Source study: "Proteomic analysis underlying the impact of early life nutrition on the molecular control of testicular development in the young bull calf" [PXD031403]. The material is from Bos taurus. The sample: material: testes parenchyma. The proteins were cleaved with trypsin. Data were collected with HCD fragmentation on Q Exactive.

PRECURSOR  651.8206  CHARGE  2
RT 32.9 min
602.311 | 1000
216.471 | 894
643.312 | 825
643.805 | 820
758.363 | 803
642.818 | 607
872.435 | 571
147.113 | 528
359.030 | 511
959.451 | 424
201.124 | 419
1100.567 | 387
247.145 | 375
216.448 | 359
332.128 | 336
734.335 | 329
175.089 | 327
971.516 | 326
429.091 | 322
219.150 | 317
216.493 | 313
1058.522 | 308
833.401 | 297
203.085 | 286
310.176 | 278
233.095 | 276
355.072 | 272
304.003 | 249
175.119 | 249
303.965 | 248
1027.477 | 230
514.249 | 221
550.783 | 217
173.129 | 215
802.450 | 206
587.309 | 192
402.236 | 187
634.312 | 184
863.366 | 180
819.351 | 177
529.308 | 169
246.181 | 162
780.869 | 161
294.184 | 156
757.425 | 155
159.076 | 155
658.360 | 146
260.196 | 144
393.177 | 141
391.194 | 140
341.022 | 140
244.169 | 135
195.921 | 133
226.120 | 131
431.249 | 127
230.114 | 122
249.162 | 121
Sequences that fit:
- AMEVDVEERPK | 0.99
Elemental formula: C54H91N15O20S; Calculated monoisotopic mass: 1301.6286 Da; Error: -1.5 ppm; Source protein: Nucleolar protein 16 (NOP16, Q5E996); Position in protein: 75-85; Organism: Bos taurus; Neutral mass: 1301.627 Da
Assigned peaks:
643.312 → prec-NH3 2+
642.818 → prec-H2O 2+
872.435 → y(7)
147.113 → y(1)
1100.567 → y(9)
332.128 → b(3)
175.089 → a(2)
971.516 → y(8)
203.085 → b(2)
550.783 → y(9) 2+
529.308 → y(4)
757.425 → y(6)
658.360 → y(5)
244.169 → y(2)